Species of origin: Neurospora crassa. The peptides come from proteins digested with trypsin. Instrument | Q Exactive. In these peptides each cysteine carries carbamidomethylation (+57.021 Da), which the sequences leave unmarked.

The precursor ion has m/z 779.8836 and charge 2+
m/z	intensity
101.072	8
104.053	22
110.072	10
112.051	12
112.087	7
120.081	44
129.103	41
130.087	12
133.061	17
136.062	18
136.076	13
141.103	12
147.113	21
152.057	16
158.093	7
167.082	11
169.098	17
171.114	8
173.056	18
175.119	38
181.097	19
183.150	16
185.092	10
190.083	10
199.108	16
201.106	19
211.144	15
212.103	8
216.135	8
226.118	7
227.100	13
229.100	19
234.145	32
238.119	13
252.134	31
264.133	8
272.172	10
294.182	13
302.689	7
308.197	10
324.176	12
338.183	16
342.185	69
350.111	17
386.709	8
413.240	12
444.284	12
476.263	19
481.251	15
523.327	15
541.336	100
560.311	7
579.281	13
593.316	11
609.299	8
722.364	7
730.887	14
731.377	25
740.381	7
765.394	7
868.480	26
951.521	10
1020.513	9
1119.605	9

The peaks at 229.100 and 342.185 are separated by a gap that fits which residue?
The gap equals 113.085 and corresponds to leucine or isoleucine (L/I), which has a residue mass of 113.084.

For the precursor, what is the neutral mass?
A neutral mass of 1557.753 Da follows from (m/z − 1.00728) × 2.

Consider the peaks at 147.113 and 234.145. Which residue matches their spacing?
Spacing 87.032 -> serine (S), residue mass 87.032.

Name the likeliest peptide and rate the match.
{"MPLPAT(ph)PTEPPLSK": "99%"}

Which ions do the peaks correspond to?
{"104.053": "imm(M)", "129.103": "y1-H2O", "130.087": "y1-NH3", "141.103": "internal PA-CO", "147.113": "y1", "169.098": "internal PA", "171.114": "internal PT-CO", "181.097": "internal PT-H2O", "183.150": "internal PL-CO", "199.108": "internal PT", "201.106": "a2", "211.144": "internal PL", "216.135": "y2-H2O", "229.100": "b2", "234.145": "y2", "308.197": "internal PLP", "324.176": "b3-H2O", "342.185": "b3", "350.111": "internal PAT(ph)", "444.284": "y4", "476.263": "y9-H3PO4²⁺", "523.327": "y5-H2O", "541.336": "y5", "560.311": "y11-H3PO4²⁺", "593.316": "b6-H3PO4", "609.299": "y11²⁺", "868.480": "y8", "951.521": "y9-H3PO4", "1119.605": "y11-H3PO4"}

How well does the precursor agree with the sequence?
Calculation gives m/z 779.8830, hence an error of +0.8 ppm.